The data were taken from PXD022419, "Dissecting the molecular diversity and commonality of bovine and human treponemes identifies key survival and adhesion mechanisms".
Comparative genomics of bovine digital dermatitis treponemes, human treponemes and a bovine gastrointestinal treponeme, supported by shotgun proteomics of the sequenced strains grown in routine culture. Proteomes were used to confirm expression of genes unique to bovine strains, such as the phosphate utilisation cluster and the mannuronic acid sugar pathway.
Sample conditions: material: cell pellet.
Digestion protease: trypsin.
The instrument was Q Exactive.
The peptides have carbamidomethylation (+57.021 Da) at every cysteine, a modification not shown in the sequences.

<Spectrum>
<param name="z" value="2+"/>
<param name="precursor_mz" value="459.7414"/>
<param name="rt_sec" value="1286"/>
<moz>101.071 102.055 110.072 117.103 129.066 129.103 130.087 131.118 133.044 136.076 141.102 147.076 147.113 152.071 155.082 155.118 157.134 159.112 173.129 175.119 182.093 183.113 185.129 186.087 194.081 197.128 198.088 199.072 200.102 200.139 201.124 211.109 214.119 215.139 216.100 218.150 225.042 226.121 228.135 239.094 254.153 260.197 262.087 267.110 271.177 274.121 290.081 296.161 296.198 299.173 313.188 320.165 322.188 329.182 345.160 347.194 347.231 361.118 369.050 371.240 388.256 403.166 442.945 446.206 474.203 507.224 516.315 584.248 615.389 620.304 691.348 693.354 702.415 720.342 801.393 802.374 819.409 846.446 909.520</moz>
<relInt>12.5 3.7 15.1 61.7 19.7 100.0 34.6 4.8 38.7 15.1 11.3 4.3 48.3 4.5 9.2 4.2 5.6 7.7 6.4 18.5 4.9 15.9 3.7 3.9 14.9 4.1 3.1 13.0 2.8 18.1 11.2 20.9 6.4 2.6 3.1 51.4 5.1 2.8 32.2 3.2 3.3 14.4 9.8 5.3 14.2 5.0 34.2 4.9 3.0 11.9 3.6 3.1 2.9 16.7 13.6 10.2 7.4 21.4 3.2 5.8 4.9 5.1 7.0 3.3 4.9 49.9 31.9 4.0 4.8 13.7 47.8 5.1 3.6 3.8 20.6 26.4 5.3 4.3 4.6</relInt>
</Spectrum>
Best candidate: VQALCEAK - almost certain
Modifications: only the fixed ones | Formula: C38H67N11O13S | Calculated monoisotopic mass: 917.4641 Da | Error: +4.6 ppm | Matched intensity: 58% | Cleavages seen: 7 of 7 | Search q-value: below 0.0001 | Protein: CoA-acylating methylmalonate-semialdehyde dehydrogenase (iolA, A0A0B7GY41) | Protein positions: 248-255
Marked peaks: imm. Q = 101.071, imm. E = 102.055, y1-H2O = 129.103, y1-NH3 = 130.087, imm. C(cam) = 133.044, y1 = 147.113, a2 = 200.139, y2-NH3 = 201.124, b2-NH3 = 211.109, y2 = 218.150, b2 = 228.135, a3 = 271.177, b3 = 299.173, QAL internal = 313.188, y3-H2O = 329.182, ALC internal = 345.160, y3 = 347.194, CEA internal = 361.118, LCE internal = 403.166, ALCE internal = 474.203, y4 = 507.224, y5 = 620.304, y6 = 691.348, y7-H2O = 801.393, y7-NH3 = 802.374, y7 = 819.409
Another precursor seems to contribute: AGSSVGAGIAK, charge 2, m/z 459.26; its peaks: b2 = 129.066, b3 = 216.100, y4 = 388.256, y6 = 516.315, y8 = 702.415